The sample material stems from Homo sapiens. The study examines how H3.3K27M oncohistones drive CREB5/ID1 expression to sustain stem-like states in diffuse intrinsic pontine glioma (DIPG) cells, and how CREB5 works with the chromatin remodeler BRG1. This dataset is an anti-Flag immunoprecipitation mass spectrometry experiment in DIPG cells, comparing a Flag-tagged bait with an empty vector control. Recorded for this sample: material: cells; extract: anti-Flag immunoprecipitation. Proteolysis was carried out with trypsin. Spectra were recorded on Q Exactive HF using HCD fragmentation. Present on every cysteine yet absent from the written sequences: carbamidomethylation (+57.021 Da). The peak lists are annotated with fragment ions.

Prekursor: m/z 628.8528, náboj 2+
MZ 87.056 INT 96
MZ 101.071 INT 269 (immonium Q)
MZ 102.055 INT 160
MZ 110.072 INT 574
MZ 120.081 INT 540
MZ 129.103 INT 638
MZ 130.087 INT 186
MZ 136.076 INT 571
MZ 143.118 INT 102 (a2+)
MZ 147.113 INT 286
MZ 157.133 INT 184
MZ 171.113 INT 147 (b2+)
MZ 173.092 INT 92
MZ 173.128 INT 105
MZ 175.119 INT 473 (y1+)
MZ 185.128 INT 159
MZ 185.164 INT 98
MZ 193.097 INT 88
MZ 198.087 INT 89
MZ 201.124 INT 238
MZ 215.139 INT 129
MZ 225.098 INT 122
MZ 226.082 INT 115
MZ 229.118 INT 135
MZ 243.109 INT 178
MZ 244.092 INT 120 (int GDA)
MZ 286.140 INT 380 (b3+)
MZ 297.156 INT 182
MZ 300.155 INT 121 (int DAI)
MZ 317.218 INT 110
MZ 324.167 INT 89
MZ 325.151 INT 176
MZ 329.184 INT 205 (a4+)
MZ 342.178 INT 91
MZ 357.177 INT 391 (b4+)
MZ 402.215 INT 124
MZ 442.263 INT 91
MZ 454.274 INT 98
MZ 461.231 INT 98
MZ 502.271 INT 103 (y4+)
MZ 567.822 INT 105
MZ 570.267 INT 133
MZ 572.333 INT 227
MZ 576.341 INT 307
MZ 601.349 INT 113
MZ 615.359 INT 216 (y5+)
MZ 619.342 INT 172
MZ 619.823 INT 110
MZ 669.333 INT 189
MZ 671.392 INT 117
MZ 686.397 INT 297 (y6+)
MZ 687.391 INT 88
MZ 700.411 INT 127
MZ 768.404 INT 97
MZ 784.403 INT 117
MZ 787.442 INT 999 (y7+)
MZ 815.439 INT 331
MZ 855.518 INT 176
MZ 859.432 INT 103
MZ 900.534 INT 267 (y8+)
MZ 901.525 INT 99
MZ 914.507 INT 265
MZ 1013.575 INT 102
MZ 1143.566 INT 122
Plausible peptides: {"LGDAITALQQAR": "very high"}
Mass error: +2.1 ppm | Cleavages seen: 8 of 11 | Source protein: Tetratricopeptide repeat protein 21B (TTC21B, Q7Z4L5) | Residues: 847-858 | Organism: Homo sapiens | Residues the ladder does not order: L1-G2, Q9-A11
Likely interfering peptide: QNVVDVFHAVK/2 at m/z 628.34, with y1+ at 147.11; b2+ at 243.11; y3+ at 317.22; b3+ at 342.18; y5+ at 601.35; y6+ at 700.41; y7+ at 815.44; y8+ at 914.51; y9+ at 1013.58